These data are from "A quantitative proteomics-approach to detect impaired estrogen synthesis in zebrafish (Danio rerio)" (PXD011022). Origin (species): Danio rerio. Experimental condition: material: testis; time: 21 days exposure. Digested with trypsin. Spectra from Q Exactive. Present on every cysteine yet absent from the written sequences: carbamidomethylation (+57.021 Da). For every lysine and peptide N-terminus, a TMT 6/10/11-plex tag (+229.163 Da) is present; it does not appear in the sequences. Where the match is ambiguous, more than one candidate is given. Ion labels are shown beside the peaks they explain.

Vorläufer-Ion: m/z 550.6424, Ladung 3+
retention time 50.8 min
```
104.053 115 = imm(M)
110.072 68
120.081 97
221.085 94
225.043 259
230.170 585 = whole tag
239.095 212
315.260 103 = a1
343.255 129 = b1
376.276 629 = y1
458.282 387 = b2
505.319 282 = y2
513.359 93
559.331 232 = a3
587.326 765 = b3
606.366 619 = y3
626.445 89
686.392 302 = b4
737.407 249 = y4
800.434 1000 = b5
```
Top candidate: IDEVNIMTEK
P(correct): 99%
Mods: only the fixed ones | Molecular formula: C66[13C]8H126N14[15N]2O23S | Calculated mass: 1648.9112 Da | Mass error: -3.5 ppm | Intensity explained: 86% | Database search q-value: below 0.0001 | Species: Danio rerio | Precursor neutral mass: 1648.905 Da | Stretches of unproven order: none